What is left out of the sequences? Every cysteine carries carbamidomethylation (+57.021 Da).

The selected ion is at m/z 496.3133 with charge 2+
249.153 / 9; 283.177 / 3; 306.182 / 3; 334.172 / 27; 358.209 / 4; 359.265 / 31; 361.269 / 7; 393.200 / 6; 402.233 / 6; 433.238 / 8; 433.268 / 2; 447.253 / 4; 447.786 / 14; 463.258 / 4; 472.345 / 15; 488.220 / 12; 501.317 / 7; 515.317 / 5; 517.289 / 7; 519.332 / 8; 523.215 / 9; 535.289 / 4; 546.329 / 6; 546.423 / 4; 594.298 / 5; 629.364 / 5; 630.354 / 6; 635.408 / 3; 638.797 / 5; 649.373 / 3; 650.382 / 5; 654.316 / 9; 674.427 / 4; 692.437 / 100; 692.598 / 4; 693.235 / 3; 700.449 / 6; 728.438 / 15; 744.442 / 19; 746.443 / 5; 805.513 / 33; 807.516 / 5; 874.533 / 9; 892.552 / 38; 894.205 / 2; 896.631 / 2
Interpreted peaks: y3 +LVK (359.265), y4 +L (472.345), y5 +Y (635.408), y6 +G (692.437), y7 +I (805.513), y8 +S (892.552), b7 (746.443), y8-H2O (874.533), b7-H2O (728.438), int IGY (334.172)
Peptide: VSIGYLLVK
Certainty: almost certain, 99%
Formula: C48H82N10O12
Mass error: +0.7 ppm
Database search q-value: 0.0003
Taxon: Homo sapiens
Precursor neutral mass: 990.612 Da
Peptide ends: one end was not made by the enzyme
Order not shown by the fragments: V8-K9

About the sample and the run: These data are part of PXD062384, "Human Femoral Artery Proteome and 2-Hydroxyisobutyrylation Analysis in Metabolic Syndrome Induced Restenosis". The sample was prepared from Homo sapiens. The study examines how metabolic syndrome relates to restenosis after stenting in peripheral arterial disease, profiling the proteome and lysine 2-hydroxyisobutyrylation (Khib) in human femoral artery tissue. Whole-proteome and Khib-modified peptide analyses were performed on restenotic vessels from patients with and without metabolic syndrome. The proteins had been digested by trypsin. Acquired on timsTOF Pro. Fragment peaks have been charge-reduced to 1+ wherever their charge could be determined.